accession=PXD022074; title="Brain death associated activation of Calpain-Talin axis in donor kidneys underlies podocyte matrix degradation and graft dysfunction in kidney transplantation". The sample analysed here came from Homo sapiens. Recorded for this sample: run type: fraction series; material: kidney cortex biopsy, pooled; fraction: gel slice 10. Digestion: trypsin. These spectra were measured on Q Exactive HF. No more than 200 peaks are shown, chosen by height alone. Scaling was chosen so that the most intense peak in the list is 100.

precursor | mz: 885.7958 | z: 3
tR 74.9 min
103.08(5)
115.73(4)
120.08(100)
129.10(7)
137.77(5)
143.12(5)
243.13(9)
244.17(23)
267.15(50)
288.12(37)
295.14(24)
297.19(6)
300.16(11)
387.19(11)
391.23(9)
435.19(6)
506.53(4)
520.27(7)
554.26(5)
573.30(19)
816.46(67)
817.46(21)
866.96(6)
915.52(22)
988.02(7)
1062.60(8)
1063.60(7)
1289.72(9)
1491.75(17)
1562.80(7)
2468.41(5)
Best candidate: FFSEAVIEGLASDGGLFVPAKEFPK [90%]
Mods: none
Molecular formula: C126H187N27O36
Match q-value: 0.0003
Stretches of unproven order: S3-V6, I7-E8, G9-L10, S12-D13, G14-L16, P19-K21, P24-K25
Ions assigned:
* 120.08 = immonium F
* 129.10 = y1-H2O+
* 243.13 = internal IE
* 244.17 = y2+
* 267.15 = a2+
* 288.12 = internal SEA
* 295.14 = b2+
* 297.19 = internal PAK
* 300.16 = internal EAV
* 387.19 = internal SEAV
* 391.23 = y3+
* 435.19 = internal FSEA
* 520.27 = y4+
* 573.30 = internal PAKEF
* 816.46 = y7+
* 817.46 = y7+ M+1
* 866.96 = y17++
* 915.52 = y8+
* 988.02 = y19++
* 1062.60 = y9+
* 1063.60 = y9+ M+1
* 1289.72 = y12+
* 1491.75 = y14+
* 1562.80 = y15+